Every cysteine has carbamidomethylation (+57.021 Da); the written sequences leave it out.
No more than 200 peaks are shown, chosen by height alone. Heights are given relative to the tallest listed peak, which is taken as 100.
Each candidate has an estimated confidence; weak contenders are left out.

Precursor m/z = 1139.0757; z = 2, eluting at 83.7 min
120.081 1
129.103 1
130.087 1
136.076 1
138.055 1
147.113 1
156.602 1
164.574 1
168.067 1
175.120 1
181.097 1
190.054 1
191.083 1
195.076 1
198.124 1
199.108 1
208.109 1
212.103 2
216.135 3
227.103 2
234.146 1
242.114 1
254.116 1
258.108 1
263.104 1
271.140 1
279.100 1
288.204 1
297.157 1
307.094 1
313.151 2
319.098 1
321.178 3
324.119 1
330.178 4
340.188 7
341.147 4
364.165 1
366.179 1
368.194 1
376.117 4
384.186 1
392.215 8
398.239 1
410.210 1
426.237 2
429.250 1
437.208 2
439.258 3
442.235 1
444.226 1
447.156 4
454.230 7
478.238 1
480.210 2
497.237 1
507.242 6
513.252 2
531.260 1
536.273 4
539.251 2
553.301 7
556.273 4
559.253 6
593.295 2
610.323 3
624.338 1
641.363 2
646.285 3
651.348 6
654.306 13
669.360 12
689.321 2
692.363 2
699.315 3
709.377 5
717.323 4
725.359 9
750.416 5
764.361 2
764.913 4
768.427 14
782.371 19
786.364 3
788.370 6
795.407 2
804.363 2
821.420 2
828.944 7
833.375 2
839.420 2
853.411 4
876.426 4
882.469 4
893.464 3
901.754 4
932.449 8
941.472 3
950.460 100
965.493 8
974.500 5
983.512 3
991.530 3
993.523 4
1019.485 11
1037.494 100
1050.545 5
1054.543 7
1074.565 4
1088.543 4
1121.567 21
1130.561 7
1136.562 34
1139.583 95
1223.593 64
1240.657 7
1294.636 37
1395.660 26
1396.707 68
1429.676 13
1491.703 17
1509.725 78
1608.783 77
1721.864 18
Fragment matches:
y1 +K: 147.11
y2 +S: 234.15
y3 +S: 321.18
y4 +A: 392.22
y5 +D: 507.24
y6 +F: 654.31
y8 +GA: 782.37
y9 +A: 853.41
y10 +P: 950.46
y11 +S: 1037.49
y12 +V: 1136.56
y13 +S: 1223.59
y14 +A: 1294.64
y16 +NT: 1509.73
y17 +V: 1608.78
y18 +I: 1721.86
y20++ +PE: 974.50
b2 +SK: 216.14
b3 +N: 330.18
b5 +PE: 556.27
b6 +I: 669.36
b7 +V: 768.43
b8 +N: 882.47
b9 +T: 983.51
b12 +ASV: 1240.66
y1-H2O: 129.10
y1-NH3: 130.09
y8-H2O: 764.36
y10-H2O: 932.45
y11-H2O: 1019.49
y16-H2O: 1491.70
b2-H2O: 198.12
b2-NH3: 199.11
b3-NH3: 313.15
b5-NH3: 539.25
b6-H2O: 651.35
b7-H2O: 750.42
a6: 641.36
prec-NH3++: 1130.56
internal-NP: 212.10
internal-PE: 227.10
internal-FD: 263.10
internal-PAGA: 297.16
internal-PEI: 340.19
internal-NPE: 341.15
internal-PEIV: 439.26
internal-PAGAF: 444.23
internal-NPEI: 454.23
internal-PEIVN: 553.30
internal-PAGAFD: 559.25
immonium F: 120.08
Ranking:
1) SKNPEIVNTASVSPAGAFDASSK (prob. 99%)
PTMs: none
Chemical formula: C97H157N27O36
Calculated mass: 2276.1285 Da
Bond coverage: 19 of 22
Stretches of unproven order: S1-K2, P4-E5, G16-A17

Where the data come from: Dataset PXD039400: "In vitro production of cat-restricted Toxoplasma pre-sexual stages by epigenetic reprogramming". The study's record names Homo sapiens and Toxoplasma gondii RH. Digestion protease: trypsin. The mass spectrometer was Q Exactive HF.